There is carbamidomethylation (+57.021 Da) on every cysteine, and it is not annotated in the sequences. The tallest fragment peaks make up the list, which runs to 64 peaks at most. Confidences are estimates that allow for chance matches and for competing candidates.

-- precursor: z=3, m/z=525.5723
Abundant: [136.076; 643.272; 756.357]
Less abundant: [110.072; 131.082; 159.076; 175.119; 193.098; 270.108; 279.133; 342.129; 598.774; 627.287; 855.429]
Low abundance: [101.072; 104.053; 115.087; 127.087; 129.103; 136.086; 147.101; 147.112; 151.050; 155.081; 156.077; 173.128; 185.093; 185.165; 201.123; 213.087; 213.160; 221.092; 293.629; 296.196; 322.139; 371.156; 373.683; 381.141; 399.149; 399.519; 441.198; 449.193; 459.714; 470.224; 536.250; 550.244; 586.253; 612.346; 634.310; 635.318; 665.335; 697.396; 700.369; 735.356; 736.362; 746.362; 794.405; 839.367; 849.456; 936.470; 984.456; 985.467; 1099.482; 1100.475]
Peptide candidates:
#1 TGYGPDEVLGHNCR (firm, 99%)
Modified residues: only the fixed ones
Formula: C65H99N21O23S
Intensity explained: 68%
Backbone bonds with an ion: 11 of 13
Neutral mass: 1573.695 Da
Cleavage: one end was not made by the enzyme
Peaks accounted for: 175.119: y1 | 449.193: y3 | 586.253: y4 | 293.629: y4 2+ | 643.272: y5 | 756.357: y6 | 855.429: y7 | 984.456: y8 | 1099.482: y9 | 550.244: y9 2+ | 598.774: y10 2+ | 627.287: y11 2+ | 159.076: b2 | 322.139: b3 | 131.082: a2 | 127.087: internal GP-CO | 155.081: internal GP | 185.093: internal PD-CO | 185.165: internal VL-CO | 193.098: internal GY-CO | 213.087: internal PD | 213.160: internal VL | 221.092: internal GY | 270.108: internal GPD | 342.129: internal PDE | 399.149: internal GPDE | 441.198: internal PDEV | 110.072: immonium H | 136.076: immonium Y | 985.467: y8 13C

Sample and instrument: The sample material stems from Chlamydomonas reinhardtii. Recorded for this sample: strain: 21gr (CC-1690, mt+); genotype: wild type; material: cilia. The peptides result from digestion with trypsin. The measurements used Q Exactive HF as the mass spectrometer and HCD for fragmentation.